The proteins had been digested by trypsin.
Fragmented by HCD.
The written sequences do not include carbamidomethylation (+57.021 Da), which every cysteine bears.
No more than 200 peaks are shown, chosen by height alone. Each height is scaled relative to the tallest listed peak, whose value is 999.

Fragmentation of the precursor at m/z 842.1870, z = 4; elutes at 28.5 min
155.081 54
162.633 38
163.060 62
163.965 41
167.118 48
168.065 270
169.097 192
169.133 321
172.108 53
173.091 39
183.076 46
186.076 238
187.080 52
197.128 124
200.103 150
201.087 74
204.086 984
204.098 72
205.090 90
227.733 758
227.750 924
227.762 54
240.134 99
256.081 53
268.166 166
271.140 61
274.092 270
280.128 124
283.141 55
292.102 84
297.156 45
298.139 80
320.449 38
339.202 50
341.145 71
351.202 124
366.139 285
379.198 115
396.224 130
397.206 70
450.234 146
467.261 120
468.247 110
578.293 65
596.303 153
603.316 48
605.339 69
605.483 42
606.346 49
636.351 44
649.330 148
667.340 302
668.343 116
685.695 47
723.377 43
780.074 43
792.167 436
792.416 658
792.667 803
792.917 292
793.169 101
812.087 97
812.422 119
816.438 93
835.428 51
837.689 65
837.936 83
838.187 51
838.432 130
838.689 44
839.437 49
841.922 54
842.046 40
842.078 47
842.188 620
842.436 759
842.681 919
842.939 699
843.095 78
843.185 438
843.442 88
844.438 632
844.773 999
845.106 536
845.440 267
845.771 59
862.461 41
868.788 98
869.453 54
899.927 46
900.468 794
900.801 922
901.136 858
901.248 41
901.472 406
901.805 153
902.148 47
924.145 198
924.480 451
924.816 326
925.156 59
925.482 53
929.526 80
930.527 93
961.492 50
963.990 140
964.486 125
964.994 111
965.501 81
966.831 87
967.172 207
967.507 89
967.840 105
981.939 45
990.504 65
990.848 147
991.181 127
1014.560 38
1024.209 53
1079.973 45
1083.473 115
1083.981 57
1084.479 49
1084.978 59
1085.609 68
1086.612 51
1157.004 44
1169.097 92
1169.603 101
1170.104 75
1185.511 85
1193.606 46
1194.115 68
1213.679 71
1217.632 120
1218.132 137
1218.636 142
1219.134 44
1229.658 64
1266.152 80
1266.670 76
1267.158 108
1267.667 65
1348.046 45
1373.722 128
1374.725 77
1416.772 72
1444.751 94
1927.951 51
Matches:
- EAPVAQAPAPPPGQKPAGDAAAGSGSGVLGRPVMEK	0.99
Modifications: none | Elemental formula: C145H237N43O47S | Calculated mass: 3364.7198 Da | Intensity explained: 68%
Ion assignments: a2 = 173.091, b2-H2O = 183.076, int AAG = 200.103, b2 = 201.087, y3++ = 204.098, int APA = 240.134, int APV = 268.166, int AQA = 271.140, b3-H2O = 280.128, int PGQ = 283.141, int QAP = 297.156, b3 = 298.139, int APVA = 339.202, int PAGD = 341.145, b4-H2O = 379.198, int PVAQ = 396.224, b4 = 397.206, b5-H2O = 450.234, int PVAQA = 467.261, b5 = 468.247, b6-H2O = 578.293, b6 = 596.303, y5 = 603.316, int PPPGQK = 605.339, int PPPGQK isotope = 606.346, b7-H2O = 649.330, b7 = 667.340, b7 isotope = 668.343, y22+++ = 685.695, y34++++ = 792.167, y34++++ isotope = 792.416, y34++++ 2nd isotope = 792.667, y34++++ 3rd isotope = 792.917, y26+++ = 812.087, y26+++ isotope = 812.422, y7 = 816.438, b9 = 835.428, precursor-H2O++++ = 837.689, precursor-NH3++++ = 837.936, precursor-NH3++++ isotope = 838.187, precursor-NH3++++ 2nd isotope = 838.432, precursor-NH3++++ 3rd isotope = 838.689, precursor++++ = 842.188, precursor++++ isotope = 842.436, precursor++++ 2nd isotope = 842.681, precursor++++ 3rd isotope = 842.939, y27+++ = 844.438, y27+++ isotope = 844.773, y27+++ 2nd isotope = 845.106, y27+++ 3rd isotope = 845.440, y29+++ = 900.468, y29+++ isotope = 900.801, y29+++ 2nd isotope = 901.136, y29+++ 3rd isotope = 901.472, y30+++ = 924.145, y30+++ isotope = 924.480, y30+++ 2nd isotope = 924.816, y30+++ 3rd isotope = 925.156, y8 = 929.526, y8 isotope = 930.527, b21++ = 961.492, y21++ = 963.990, y21++ isotope = 964.486, y21++ 2nd isotope = 964.994, y21++ 3rd isotope = 965.501, y31+++ = 966.831, y31+++ isotope = 967.172, y31+++ 2nd isotope = 967.507, y31+++ 3rd isotope = 967.840, y32+++ = 990.504, y10 = 1085.609, y10 isotope = 1086.612, y25++ = 1169.097, y25++ isotope = 1169.603, y25++ 2nd isotope = 1170.104, y26++ = 1217.632, y26++ isotope = 1218.132, y26++ 2nd isotope = 1218.636, y26++ 3rd isotope = 1219.134, y12 = 1229.658, y27++ = 1266.152, y14 = 1373.722, y14 isotope = 1374.725, y15 = 1444.751